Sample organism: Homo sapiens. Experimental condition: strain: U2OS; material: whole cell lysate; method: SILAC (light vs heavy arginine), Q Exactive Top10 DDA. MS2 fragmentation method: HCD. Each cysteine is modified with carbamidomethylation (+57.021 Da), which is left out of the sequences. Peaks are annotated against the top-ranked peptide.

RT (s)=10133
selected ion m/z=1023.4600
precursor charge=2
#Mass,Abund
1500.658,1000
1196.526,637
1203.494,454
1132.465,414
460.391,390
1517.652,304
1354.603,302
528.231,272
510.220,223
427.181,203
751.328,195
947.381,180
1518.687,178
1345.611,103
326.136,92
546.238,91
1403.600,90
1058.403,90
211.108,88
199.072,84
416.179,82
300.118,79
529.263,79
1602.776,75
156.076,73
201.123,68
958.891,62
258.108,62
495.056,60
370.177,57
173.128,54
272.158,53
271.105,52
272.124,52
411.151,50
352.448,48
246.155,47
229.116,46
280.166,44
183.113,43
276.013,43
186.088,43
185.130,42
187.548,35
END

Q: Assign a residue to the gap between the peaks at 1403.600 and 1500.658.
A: The separation is 97.058, consistent with proline (P) at residue mass 97.053.

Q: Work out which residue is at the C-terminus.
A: Histidine (H).

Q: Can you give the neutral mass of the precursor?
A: 2044.905 Da, found by subtracting 1.00728 from the m/z and multiplying the difference by 2.

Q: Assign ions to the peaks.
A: 156.076 = y1+; 271.105 = y2+; 370.177 = y3+; 947.381 = y8+; 1132.465 = y10+; 1203.494 = y11+; 1403.600 = y13+; 1500.658 = y14+; 229.116 = b2+; 546.238 = b5+; 1058.403 = y9-NH3+; 211.108 = b2-H2O+; 326.136 = b3-H2O+; 427.181 = b4-H2O+; 528.231 = b5-H2O+; 201.123 = a2+; 186.088 = int GQ; 272.158 = int TVA

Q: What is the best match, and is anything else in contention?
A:
* EVDTTPTVAGQFEDADVDH | 0.90

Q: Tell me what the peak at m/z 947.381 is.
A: For m/z 947.381, the assignment is y8+: the last 8 residues (FEDADVDH), charge 1+.

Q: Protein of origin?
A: Methylosome subunit pICln (CLNS1A, P54105), residues 219 to 237.